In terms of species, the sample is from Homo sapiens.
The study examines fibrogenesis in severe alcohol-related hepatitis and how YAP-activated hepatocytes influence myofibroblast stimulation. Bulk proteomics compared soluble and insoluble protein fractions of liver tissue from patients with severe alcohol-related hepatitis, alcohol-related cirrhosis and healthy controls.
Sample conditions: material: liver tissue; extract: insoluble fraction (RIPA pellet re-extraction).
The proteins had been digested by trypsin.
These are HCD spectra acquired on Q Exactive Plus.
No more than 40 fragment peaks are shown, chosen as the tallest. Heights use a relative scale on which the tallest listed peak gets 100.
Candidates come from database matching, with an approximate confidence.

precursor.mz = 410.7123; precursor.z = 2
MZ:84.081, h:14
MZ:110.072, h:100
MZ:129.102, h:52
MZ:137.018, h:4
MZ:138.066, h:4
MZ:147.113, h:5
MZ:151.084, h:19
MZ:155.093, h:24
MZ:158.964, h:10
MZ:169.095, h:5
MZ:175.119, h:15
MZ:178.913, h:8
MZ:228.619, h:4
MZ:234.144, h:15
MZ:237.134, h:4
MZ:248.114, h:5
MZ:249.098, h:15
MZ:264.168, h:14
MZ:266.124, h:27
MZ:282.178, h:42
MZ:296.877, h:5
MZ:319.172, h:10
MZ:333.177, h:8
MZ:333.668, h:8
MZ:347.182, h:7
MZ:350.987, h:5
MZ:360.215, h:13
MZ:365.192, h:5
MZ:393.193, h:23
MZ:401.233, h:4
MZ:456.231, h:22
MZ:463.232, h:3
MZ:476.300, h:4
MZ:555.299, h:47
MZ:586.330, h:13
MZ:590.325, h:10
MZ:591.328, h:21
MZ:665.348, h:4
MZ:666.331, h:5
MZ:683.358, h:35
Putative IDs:
1. HQVHGSR 99%
PTMs: none | Chemical formula: C33H53N15O10 | Calculated monoisotopic mass: 819.4100 Da | Cleavages seen: 5 of 6 | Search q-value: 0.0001 | From protein: Basement membrane-specific heparan sulfate proteoglycan core protein (HSPG2, P98160) | Species: Homo sapiens | Stretches of unproven order: G5-S6
Marked peaks: 110.072 = imm(H) | 555.299 = y5+ | 683.358 = y6+ | 266.124 = b2+ | 456.231 = y4+ | 249.098 = b2-NH3+ | 175.119 = y1+ | 319.172 = y3+ | 333.668 = y6-NH3++ | 333.177 = y6-H2O++ | 347.182 = b3-H2O+ | 248.114 = b2-H2O+ | 365.192 = b3+ | 666.331 = y6-NH3+ | 228.619 = y4++ | 665.348 = y6-H2O+ | 237.134 = internal VH